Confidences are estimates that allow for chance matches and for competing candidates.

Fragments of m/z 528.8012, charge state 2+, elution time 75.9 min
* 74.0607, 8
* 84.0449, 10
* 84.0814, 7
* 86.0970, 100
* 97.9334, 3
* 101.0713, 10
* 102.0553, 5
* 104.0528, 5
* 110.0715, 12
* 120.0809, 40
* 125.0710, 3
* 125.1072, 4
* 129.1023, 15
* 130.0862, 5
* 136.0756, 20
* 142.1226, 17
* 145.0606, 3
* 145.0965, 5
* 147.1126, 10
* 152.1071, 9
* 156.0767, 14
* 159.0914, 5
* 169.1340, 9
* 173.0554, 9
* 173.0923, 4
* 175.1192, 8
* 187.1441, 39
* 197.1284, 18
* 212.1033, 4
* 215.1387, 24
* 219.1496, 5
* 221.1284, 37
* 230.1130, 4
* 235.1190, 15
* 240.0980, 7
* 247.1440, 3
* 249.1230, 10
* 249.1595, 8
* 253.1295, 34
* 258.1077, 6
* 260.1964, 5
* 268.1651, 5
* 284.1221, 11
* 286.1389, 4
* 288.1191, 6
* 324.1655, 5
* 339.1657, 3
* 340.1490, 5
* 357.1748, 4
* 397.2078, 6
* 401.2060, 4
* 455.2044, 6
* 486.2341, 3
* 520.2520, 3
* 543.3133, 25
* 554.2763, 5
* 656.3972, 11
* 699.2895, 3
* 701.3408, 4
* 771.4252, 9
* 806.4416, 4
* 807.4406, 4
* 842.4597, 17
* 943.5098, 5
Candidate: LTADLPE[Carbamidomethyl]LK
Reliability: favoured, 75%
Runners-up: anything else - outside chance, 25%
Neutral mass: 1055.588 Da
Fragment annotation: 74.0607 -> immonium T, 84.0814 -> immonium K-17, 86.0970 -> immonium L/I, 129.1023 -> y1-18, 130.0862 -> y1-17, 147.1126 -> y1, 187.1441 -> a2, 197.1284 -> b2-18, 215.1387 -> b2, 260.1964 -> y2, 268.1651 -> b3-18, 288.1191 -> internal TAD, 397.2078 -> internal LPE[Carbamidomethyl], 401.2060 -> b4, 543.3133 -> y4, 656.3972 -> y5, 771.4252 -> y6, 842.4597 -> y7, 943.5098 -> y8

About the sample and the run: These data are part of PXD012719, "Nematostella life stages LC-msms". Origin (species): Nematostella vectensis. The peptides result from digestion with trypsin. Instrument and fragmentation method: Q Exactive, HCD.